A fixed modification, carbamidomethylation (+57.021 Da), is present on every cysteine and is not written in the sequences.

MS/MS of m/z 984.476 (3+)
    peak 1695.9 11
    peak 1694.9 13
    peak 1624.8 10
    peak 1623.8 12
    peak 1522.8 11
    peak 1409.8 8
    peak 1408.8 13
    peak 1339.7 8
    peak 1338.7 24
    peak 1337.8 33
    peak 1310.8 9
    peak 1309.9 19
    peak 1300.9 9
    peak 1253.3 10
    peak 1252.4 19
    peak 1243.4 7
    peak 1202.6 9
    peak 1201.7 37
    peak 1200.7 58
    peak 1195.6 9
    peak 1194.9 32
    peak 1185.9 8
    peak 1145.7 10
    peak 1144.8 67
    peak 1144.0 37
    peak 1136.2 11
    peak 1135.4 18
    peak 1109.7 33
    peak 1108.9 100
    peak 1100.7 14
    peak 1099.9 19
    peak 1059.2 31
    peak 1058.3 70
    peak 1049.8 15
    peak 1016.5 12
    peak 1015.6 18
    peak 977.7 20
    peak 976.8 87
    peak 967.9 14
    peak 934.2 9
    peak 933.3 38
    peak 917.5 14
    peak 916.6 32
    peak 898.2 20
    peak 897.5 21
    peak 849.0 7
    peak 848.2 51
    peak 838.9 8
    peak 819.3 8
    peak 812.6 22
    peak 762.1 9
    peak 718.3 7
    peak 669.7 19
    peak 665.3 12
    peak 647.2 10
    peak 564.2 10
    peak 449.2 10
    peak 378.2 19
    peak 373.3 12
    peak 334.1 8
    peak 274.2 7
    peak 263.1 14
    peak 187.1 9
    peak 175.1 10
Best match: ADFDDTATYSAVATNAHGQVSTNAAVVVR
Confidence in the match: 0.99
Share of listed intensity explained: 72%; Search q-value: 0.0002; Taxon: Homo sapiens; Observed mass: 2950.406 Da
Ions assigned: y1+ 175.1; b2+ 187.1; y2+ 274.2; b3+ 334.1; y3+ 373.3; b4+ 449.2; b5+ 564.2; b6-H2O+ 647.2; b6+ 665.3; y13++ 669.7; b7-H2O+ 718.3; y15++ 762.1; y16++ 812.6; b8-H2O+ 819.3; y17-H2O++ 838.9; y17++ 848.2; y18++ 897.5; y9+ 916.6; y9+ M+1 917.5; y19++ 933.3; y20++ 976.8; y10+ 1015.6; y10+ M+1 1016.5; y21++ 1058.3; y22++ 1108.9; y23++ 1144.0; y24-H2O++ 1185.9; y24++ 1194.9; y12+ 1200.7; y12+ M+1 1201.7; y25-H2O++ 1243.4; y25++ 1252.4; y26++ 1309.9; y13+ 1337.8; y13+ M+1 1338.7; y14+ 1408.8; y14+ M+1 1409.8; y15+ 1522.8; y16+ 1623.8; y16+ M+1 1624.8; y17+ 1694.9; y17+ M+1 1695.9

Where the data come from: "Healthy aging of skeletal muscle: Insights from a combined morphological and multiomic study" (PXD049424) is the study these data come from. The biological material was derived from Homo sapiens. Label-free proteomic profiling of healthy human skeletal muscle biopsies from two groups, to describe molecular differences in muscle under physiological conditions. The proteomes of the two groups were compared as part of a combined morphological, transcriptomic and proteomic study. Sample details: material: skeletal muscle biopsy; clinical group: healthy (no neuromuscular disorder); extract: whole tissue protein lysate, tryptic digest. Protease: trypsin. Acquisition details: instrument Orbitrap Fusion Lumos, fragmentation HCD. MS2 resolution: low (0.5 m/z tolerance).